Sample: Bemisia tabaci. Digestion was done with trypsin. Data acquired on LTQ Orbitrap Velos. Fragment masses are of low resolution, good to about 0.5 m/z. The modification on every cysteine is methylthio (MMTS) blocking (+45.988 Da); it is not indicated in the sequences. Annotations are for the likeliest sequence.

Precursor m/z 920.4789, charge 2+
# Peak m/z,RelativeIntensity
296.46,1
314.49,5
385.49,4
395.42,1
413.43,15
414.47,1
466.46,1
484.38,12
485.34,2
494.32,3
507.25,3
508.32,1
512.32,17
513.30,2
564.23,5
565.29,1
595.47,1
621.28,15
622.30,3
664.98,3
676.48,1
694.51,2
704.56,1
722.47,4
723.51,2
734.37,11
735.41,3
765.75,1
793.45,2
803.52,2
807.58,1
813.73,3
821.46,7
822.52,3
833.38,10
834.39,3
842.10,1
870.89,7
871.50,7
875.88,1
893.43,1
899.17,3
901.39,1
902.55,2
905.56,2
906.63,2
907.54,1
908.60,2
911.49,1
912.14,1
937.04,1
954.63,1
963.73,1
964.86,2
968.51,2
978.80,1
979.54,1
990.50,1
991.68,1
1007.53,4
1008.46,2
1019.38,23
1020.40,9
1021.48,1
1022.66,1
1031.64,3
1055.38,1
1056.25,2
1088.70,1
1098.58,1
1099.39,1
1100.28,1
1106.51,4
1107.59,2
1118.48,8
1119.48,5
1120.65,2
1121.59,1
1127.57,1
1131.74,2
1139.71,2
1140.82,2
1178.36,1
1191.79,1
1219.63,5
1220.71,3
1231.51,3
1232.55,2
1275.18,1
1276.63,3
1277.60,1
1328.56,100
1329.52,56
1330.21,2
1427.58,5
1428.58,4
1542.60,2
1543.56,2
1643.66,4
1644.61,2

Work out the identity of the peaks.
{"y5+": 507.25, "y6+": 564.23, "y7+": 621.28, "y8+": 734.37, "y9+": 833.38, "y10+": 1019.38, "y11+": 1118.48, "y12+": 1231.51, "y13+": 1328.56, "y13++": 664.98, "y14+": 1427.58, "y16+": 1643.66, "y17++": 870.89, "b4+": 413.43, "b5+": 512.32, "b7+": 722.47, "b8+": 821.46, "b9+": 1007.53, "b10+": 1106.51, "b11+": 1219.63, "b12+": 1276.63, "b5-H2O+": 494.32, "a5+": 484.38, "b4+ isotope": 414.47, "y5+ isotope": 508.32, "b5+ isotope": 513.30, "y6+ isotope": 565.29, "y7+ isotope": 622.30, "b7+ isotope": 723.51, "y8+ isotope": 735.41, "y9+ isotope": 834.39, "b9+ isotope": 1008.46, "y10+ isotope": 1020.40, "b10+ isotope": 1107.59, "y11+ isotope": 1119.48, "b11+ isotope": 1220.71, "y12+ isotope": 1232.55, "b12+ isotope": 1277.60, "y13+ isotope": 1329.52, "y14+ isotope": 1428.58, "y16+ isotope": 1644.61}

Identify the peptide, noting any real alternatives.
  VPTDVPIVWVLGGPGCGK (secure, 99%)

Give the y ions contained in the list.
y5, y6, y7, y8, y9, y10, y11, y12, y13, y14, y16 and y17.

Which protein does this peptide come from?
Adenylate kinase (BEMITA_LOCUS11541, A0A9P0F5Q5), residues 8 to 25.